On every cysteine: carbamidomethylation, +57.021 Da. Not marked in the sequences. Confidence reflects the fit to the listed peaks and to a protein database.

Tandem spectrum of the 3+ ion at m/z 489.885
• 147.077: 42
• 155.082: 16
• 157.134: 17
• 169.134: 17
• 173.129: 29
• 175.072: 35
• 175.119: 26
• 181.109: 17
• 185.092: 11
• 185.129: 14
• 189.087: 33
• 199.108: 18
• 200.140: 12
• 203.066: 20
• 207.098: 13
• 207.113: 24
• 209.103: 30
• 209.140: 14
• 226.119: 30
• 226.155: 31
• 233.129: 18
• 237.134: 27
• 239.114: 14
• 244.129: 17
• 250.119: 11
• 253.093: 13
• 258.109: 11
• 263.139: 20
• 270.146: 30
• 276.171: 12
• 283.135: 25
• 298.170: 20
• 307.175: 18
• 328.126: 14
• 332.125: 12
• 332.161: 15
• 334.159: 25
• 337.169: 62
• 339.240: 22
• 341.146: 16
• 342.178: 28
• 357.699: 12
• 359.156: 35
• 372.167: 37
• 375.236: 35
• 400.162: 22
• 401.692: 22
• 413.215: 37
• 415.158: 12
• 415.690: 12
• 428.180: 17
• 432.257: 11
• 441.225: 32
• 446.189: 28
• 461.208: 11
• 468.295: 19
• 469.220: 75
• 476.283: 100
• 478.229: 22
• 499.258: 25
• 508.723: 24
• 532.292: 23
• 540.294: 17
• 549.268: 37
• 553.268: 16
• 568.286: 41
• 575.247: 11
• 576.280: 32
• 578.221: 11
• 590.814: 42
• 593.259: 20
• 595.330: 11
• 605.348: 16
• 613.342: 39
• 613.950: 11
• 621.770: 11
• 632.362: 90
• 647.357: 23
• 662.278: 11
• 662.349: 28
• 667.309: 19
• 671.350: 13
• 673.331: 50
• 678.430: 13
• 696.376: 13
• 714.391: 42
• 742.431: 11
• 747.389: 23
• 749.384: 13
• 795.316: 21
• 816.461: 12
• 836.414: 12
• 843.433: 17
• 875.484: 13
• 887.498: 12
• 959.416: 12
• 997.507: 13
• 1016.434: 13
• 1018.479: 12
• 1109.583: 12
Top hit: DKDSFSDPYAHVS, 0.99
Mods: none
Formula: C64H90N16O24
Calculated monoisotopic mass: 1466.6314 Da
Explained intensity: 19%
Bond coverage: 8 of 12
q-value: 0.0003
Protein: Myoferlin (Myof, Q69ZN7)
Protein's organism: Mus musculus
Observed mass: 1466.633 Da
Order not shown by the fragments: D1-K2, S6-D7, H11-S13
Peak identities: y_4^2+ = 207.113; b_2-H2O = 226.119; b_2 = 244.129; y_6^2+ = 337.169; b_3-H2O = 341.146; y_3 = 342.178; b_3 = 359.156; y_4 = 413.215; b_4-H2O = 428.180; b_4 = 446.189; b_5-H2O = 575.247; y_5 = 576.280; b_5 = 593.259; b_6-H2O = 662.278; y_6 = 673.331; b_7 = 795.316

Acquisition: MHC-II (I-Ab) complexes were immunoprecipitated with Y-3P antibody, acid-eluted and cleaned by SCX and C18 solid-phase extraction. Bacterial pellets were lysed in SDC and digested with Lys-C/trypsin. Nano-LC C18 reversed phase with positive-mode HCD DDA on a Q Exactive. Measurement was carried out with no protease digestion. Spectra from Q Exactive.